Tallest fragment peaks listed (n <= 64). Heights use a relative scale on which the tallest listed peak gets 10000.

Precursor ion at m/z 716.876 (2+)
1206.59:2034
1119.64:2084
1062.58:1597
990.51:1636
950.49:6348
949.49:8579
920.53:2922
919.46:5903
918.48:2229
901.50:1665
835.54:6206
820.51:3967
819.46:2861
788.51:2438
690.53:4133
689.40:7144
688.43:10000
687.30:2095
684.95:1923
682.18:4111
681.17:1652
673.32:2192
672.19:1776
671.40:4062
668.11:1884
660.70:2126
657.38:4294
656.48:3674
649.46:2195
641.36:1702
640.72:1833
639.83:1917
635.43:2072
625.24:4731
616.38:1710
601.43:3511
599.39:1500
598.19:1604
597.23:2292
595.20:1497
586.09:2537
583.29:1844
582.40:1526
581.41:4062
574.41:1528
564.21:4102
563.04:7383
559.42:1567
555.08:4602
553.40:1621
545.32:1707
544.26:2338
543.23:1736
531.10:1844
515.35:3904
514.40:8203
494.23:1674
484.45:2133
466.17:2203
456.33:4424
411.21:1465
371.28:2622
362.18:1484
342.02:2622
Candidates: {"ALEGINFSSPIER": 0.99}
Modifications: none; Chemical formula: C63H101N17O21; Cleavages seen: 7 of 12; Protein match: Putative Unc104-like kinesin (TCDM_07835, V5ATR8); Protein positions: 598-610; Protein's organism: Trypanosoma cruzi; Precursor neutral mass: 1431.737 Da
Assigned peaks:
371.28,b4
456.33,a5
484.45,b5
514.40,y4
581.41,b6-NH3
582.40,b6-NH3+i
601.43,y5
688.43,y6
835.54,y7
901.50,b9-H2O
919.46,b9
920.53,b9+i
949.49,y8
950.49,y8+i
1062.58,y9
1119.64,y10

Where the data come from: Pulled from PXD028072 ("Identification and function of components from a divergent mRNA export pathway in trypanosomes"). Sampled organism(s): Trypanosoma cruzi Dm28c. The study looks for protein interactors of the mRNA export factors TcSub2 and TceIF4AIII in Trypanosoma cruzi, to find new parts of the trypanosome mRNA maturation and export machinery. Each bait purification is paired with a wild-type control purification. Recorded for this sample: strain: Dm28c; genotype: wild type. The proteins had been digested by trypsin. The spectra were recorded on LTQ Orbitrap XL ETD. The fragment scans are low resolution (about ±0.5 m/z).